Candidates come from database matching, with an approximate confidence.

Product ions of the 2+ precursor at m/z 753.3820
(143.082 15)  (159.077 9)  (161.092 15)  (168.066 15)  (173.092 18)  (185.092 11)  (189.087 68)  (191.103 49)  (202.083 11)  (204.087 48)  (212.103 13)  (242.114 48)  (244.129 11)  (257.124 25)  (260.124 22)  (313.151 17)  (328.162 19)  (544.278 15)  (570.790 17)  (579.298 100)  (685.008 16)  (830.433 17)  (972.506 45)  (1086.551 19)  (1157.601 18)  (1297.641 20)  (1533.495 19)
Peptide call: SNKTVQTAAANAASTA
Probability correct: 0.90
Modified residues: none
Calculated mass: 1504.7481 Da
Precursor mass error: +0.9 ppm
Bond coverage: 6 of 15
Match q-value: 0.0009
Protein: Secretory carrier-associated membrane protein 1 (Scamp1, Q8K021)
Protein positions: 309-324
Precursor neutral mass: 1504.749 Da
Order not shown by the fragments: S1-N2, K3-A8, A13-S14, T15-A16
Interpreted peaks: 579.298 b12(2+), 189.087 internal ST, 191.103 y2, 972.506 b10, 257.124 internal AAN, 260.124 y3-H2O, 1297.641 b14-H2O, 328.162 internal AAAN, 1086.551 b11, 1157.601 b12, 173.092 y2-H2O, 313.151 b3-NH3, 830.433 b8, 570.790 b12-NH3(2+), 161.092 internal ST-CO, 143.082 internal AA, 244.129 internal TAA, 202.083 b2, 159.077 internal AS

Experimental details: Digestion enzyme: none used. Analysis was carried out on Q Exactive.